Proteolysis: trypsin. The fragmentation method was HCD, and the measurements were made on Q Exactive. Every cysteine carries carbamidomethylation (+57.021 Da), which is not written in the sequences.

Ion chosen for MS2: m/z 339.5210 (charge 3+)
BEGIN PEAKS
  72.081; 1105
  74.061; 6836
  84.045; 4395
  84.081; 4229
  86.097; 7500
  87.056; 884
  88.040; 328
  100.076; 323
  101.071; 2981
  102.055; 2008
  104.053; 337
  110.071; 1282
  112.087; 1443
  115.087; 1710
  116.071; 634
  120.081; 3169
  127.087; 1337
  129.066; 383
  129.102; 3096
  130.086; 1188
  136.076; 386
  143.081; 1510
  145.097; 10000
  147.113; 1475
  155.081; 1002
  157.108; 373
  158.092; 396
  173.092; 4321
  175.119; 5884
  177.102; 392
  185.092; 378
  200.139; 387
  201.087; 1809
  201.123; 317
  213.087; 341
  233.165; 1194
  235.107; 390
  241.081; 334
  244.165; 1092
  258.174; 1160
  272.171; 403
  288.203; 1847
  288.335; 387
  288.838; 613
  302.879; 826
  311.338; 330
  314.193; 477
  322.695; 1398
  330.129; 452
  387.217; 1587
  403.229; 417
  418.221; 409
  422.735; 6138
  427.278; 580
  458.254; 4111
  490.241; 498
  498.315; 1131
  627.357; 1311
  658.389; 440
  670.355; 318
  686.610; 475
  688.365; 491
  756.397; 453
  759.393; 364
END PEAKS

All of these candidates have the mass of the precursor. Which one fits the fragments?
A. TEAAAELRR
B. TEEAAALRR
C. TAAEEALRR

Answer: C

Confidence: confident, 99%
Fragment matches:
  74.061 a(1)
  84.045 immonium E-H2O
  86.097 immonium L/I
  102.055 immonium E
  112.087 immonium R-NH3
  115.087 internal AA-CO
  143.081 internal AA
  145.097 a(2)
  155.081 b(2)-H2O
  157.108 y(1)-H2O
  158.092 y(1)-NH3
  173.092 b(2)
  175.119 y(1)
  201.087 internal AE
  258.174 y(4)++
  314.193 y(2)-NH3
  322.695 y(5)++
  330.129 internal AEE
  387.217 y(6)++
  422.735 y(7)++
  427.278 y(3)-NH3
  458.254 y(8)++
  498.315 y(4)-NH3
  627.357 y(5)-NH3
  756.397 y(6)-NH3